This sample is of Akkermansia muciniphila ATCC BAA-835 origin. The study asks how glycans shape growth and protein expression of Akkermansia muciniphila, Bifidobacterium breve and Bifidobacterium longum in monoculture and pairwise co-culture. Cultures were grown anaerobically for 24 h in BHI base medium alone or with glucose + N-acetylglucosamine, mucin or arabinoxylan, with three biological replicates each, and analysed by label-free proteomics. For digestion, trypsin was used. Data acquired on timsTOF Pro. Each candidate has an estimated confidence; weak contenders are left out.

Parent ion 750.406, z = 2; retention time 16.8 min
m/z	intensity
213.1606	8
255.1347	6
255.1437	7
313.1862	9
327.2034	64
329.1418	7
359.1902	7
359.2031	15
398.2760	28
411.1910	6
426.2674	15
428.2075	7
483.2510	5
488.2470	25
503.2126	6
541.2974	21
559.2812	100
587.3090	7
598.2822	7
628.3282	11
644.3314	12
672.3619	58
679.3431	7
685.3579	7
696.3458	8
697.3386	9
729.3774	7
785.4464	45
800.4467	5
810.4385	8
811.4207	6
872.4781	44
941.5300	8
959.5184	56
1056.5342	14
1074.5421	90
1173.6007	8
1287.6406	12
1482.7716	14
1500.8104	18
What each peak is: 213.1606 b2, 255.1437 y2-NH3, 313.1862 internal VNV, 327.2034 b3, 359.2031 y3, 398.2760 a4, 426.2674 b4, 488.2470 y4, 541.2974 b5, 559.2812 y5, 587.3090 y11++, 628.3282 b6, 644.3314 y12++, 672.3619 y6, 685.3579 y13-NH3++, 697.3386 b7-H2O, 785.4464 y7, 810.4385 b8-H2O, 811.4207 b8-NH3, 872.4781 y8, 941.5300 b9, 959.5184 y9, 1056.5342 y10-H2O, 1074.5421 y10, 1173.6007 y11, 1287.6406 y12
Sequences that fit:
1. IVNVDSSLIAESPR [99%]
Modifications: none
Theoretical neutral mass: 1498.7991 Da
Explained intensity: 86%
Bonds covered: 10 of 13
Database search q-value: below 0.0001
Taxon: Akkermansia muciniphila
Neutral mass: 1498.797 Da
Order taken from the database: I1-V2, S12-R14